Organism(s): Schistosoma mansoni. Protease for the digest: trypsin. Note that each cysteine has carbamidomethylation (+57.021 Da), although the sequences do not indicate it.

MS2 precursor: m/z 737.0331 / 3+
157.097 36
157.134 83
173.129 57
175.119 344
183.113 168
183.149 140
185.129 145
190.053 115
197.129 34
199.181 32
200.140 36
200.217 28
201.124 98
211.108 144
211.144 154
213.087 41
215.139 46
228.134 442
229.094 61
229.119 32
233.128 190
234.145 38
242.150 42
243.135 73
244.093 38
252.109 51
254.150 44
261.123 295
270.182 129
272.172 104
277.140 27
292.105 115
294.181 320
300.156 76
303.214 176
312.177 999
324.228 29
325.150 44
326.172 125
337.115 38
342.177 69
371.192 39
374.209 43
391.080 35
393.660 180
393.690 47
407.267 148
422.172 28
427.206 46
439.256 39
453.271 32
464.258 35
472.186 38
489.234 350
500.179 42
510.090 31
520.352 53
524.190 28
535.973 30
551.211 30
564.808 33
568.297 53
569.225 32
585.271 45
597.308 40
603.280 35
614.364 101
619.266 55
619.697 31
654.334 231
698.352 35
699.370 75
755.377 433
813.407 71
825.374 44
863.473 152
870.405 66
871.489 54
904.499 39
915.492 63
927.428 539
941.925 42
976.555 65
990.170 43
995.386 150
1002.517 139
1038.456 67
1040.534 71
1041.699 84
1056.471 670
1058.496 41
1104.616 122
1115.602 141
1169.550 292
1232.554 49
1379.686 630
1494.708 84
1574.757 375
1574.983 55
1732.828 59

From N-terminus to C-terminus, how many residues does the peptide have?
A total of 20 residues.

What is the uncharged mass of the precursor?
Mass (neutral) 2208.077 Da, computed as (m/z − 1.00728) × 3.

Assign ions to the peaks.
175.119 = y1, 183.149 = internal PL-CO, 200.140 = a2, 201.124 = internal ID-CO, 211.108 = b2-NH3, 211.144 = internal PL, 213.087 = internal DP, 215.139 = internal IE-CO, 228.134 = b2, 229.094 = internal NN, 229.119 = internal ID, 233.128 = internal PY-CO, 243.135 = internal IE, 261.123 = internal PY, 300.156 = internal IEG, 312.177 = y2, 324.228 = internal PLI, 325.150 = b3-NH3, 326.172 = internal IDP, 342.177 = b3, 374.209 = internal PYI, 427.206 = y3, 439.256 = internal IDPL, 453.271 = internal PLIE, 489.234 = internal PYID, 597.308 = y5, 654.334 = y6, 698.352 = b6-NH3, 699.370 = internal PYIDPL, 755.377 = y7, 870.405 = y8, 927.428 = y9, 1038.456 = y10-H2O, 1040.534 = b9, 1056.471 = y10, 1169.550 = y11, 1379.686 = y13, 1494.708 = y14

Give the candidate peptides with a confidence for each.
LNNPYIDPLIEGDTGGIDHR
Assignment confidence: very high

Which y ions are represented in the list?
y1, y2, y3, y5, y6, y7, y8, y9, y10, y11, y13 and y14.